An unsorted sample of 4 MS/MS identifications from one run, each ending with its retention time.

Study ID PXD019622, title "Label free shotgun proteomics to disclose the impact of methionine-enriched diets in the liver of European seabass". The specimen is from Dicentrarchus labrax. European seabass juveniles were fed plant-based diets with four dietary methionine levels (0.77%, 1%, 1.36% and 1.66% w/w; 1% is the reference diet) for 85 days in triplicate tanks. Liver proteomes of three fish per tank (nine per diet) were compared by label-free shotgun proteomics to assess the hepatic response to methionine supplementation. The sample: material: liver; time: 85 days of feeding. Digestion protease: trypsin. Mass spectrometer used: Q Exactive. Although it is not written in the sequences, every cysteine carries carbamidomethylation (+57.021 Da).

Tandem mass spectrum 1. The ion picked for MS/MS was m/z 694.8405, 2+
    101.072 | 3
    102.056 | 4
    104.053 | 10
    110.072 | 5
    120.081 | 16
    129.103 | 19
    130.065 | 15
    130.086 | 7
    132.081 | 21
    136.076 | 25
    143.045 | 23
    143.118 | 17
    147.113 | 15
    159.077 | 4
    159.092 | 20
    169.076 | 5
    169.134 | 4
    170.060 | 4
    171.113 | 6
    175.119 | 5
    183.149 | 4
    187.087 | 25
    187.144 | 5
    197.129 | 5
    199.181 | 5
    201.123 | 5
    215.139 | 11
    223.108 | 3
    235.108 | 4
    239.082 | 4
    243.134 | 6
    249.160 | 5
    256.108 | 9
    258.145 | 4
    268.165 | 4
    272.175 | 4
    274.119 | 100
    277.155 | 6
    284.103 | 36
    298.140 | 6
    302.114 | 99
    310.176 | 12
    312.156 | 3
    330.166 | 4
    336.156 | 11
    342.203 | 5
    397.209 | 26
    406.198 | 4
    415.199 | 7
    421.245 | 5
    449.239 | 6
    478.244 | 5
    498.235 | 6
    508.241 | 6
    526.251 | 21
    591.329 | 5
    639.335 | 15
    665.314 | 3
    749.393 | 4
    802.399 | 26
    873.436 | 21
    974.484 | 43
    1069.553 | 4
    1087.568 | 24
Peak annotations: immonium E at 102.06, y1-H2O at 129.10, y1-NH3 at 130.09, immonium Y at 136.08, y1 at 147.11, immonium W at 159.09, int LT-CO at 187.14, int LT-H2O at 197.13, int LT at 215.14, int AY at 235.11, int LE at 243.13, int YL-CO at 249.16, a2 at 274.12, int YL at 277.16, b2-H2O at 284.10, b2 at 302.11, y2 at 310.18, int LES-H2O at 312.16, int LES at 330.17, int TAY at 336.16, y3 at 397.21, int YLE at 406.20, b3 at 415.20, int LTAY at 449.24, b4-H2O at 498.24, y4-H2O at 508.24, y4 at 526.25, y5 at 639.34, y6 at 802.40, y7 at 873.44, y8 at 974.48, y9-H2O at 1069.55, y9 at 1087.57
Best hit: DWLTAYLESYK
Conf.: firm, 99%
Lower-ranked matches: none
Retention time: 145.0 min

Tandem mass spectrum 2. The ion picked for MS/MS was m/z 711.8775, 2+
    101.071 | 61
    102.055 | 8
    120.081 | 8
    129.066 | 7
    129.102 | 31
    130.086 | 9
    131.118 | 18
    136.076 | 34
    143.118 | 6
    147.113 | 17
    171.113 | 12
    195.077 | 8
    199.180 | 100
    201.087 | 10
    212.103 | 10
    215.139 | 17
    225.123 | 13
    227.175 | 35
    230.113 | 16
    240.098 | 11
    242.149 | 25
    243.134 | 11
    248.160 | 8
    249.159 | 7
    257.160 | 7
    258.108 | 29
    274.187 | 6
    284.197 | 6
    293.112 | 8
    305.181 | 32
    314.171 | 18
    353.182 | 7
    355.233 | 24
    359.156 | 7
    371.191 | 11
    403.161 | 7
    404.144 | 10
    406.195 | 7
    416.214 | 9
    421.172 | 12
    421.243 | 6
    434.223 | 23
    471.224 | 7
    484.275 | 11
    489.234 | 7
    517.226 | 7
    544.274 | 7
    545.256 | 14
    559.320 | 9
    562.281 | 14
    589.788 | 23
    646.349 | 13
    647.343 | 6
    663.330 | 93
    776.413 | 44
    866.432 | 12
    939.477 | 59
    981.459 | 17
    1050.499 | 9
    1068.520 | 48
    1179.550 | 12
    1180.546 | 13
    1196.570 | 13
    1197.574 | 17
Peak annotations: immonium Q at 101.07, immonium E at 102.06, y1-H2O at 129.10, y1-NH3 at 130.09, immonium Y at 136.08, y1 at 147.11, a2 at 199.18, int TQ-H2O at 212.10, int IT at 215.14, b2 at 227.18, int TQ at 230.11, int QE-H2O at 240.10, int LQ at 242.15, y2 at 248.16, int QE at 258.11, int EY at 293.11, y3 at 305.18, int LQE-H2O at 353.18, b3 at 355.23, int TQE at 359.16, int LQE at 371.19, int QEY-H2O at 403.16, int EYI at 406.20, y4-H2O at 416.21, int QEY at 421.17, y4 at 434.22, b4 at 484.28, y5-H2O at 544.27, y5-NH3 at 545.26, y5 at 562.28, y10-H2O++ at 589.79, b5 at 647.34, y6 at 663.33, y7 at 776.41, y8 at 939.48, y9-H2O at 1050.50, y9 at 1068.52, y10-NH3 at 1179.55, y10-NH3 isotope at 1180.55, y10 at 1196.57, y10 isotope at 1197.57
Best hit: ILQEYITQEGTK
Conf.: firm, 99%
Lower-ranked matches: none
Retention time: 59.2 min

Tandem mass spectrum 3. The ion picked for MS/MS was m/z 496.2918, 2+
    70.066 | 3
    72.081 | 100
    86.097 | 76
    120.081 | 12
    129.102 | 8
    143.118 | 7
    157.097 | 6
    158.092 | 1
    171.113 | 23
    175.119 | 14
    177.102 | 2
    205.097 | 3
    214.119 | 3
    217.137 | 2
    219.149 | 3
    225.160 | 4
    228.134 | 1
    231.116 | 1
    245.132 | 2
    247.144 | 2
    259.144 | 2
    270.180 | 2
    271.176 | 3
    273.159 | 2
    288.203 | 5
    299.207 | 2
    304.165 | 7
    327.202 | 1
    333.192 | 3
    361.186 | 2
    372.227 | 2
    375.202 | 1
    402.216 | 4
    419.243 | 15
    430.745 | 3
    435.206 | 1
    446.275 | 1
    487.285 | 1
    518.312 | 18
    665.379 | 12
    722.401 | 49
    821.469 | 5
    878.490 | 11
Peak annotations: immonium V at 72.08, immonium L/I at 86.10, immonium F at 120.08, int GV-CO at 129.10, a2 at 143.12, int GV at 157.10, y1-NH3 at 158.09, b2 at 171.11, y1 at 175.12, int GF-CO at 177.10, int GF at 205.10, int GVG at 214.12, int MI-CO at 217.14, int FV-CO at 219.15, int VM at 231.12, int MI at 245.13, int FV at 247.14, b3 at 270.18, y2-NH3 at 271.18, y2 at 288.20, a4 at 299.21, int VGF at 304.17, b4 at 327.20, y5++ at 333.19, int GVGF at 361.19, y3-NH3 at 402.22, y3 at 419.24, int GFVM at 435.21, precursor-H2O++ at 487.29, y4 at 518.31, y5 at 665.38, y6 at 722.40, y7 at 821.47, y8 at 878.49
Best hit: LGVGFVMIR
Conf.: firm, 99%
Lower-ranked matches: none
Retention time: 101.1 min

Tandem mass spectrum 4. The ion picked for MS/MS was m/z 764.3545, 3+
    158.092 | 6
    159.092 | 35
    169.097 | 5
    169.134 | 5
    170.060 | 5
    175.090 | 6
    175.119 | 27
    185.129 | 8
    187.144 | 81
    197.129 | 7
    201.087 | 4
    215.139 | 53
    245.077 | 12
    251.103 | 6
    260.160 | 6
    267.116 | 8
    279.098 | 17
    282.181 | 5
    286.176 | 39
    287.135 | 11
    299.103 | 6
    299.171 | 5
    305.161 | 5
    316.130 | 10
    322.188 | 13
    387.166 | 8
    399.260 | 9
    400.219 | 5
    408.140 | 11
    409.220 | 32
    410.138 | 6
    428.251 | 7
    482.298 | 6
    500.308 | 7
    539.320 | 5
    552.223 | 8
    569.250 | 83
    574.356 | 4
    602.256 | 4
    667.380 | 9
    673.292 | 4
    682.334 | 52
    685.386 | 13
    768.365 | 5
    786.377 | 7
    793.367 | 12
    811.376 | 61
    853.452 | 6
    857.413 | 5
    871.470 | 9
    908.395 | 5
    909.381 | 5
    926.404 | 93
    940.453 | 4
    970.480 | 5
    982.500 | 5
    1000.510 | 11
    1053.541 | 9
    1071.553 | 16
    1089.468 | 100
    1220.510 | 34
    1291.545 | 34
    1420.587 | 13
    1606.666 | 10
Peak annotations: y1-NH3 at 158.09, immonium W at 159.09, y1 at 175.12, int LA at 185.13, a2 at 187.14, b2-H2O at 197.13, int EA at 201.09, b2 at 215.14, int DE at 245.08, int YD-CO at 251.10, int YD at 279.10, b3 at 286.18, int TGQ at 287.14, y2-NH3 at 305.16, int WE at 316.13, y2 at 322.19, int WEA at 387.17, b4 at 399.26, int LTGQ at 400.22, int YDE at 408.14, y3 at 409.22, int MYD at 410.14, b5-H2O at 482.30, b5 at 500.31, b6-H2O at 539.32, y4-NH3 at 552.22, y4 at 569.25, b7-H2O at 667.38, y5 at 682.33, b7 at 685.39, y6-H2O at 793.37, y6 at 811.38, b8-H2O at 853.45, b8 at 871.47, y7-H2O at 908.40, y7-NH3 at 909.38, y7 at 926.40, b9-H2O at 982.50, b9 at 1000.51, b10-H2O at 1053.54, b10 at 1071.55, y8 at 1089.47, y9 at 1220.51, y10 at 1291.55, y11 at 1420.59, y12 at 1606.67
Best hit: TLALTGQWEAMYDEICSFR
Conf.: firm, 99%
Lower-ranked matches: none
Retention time: 145.9 min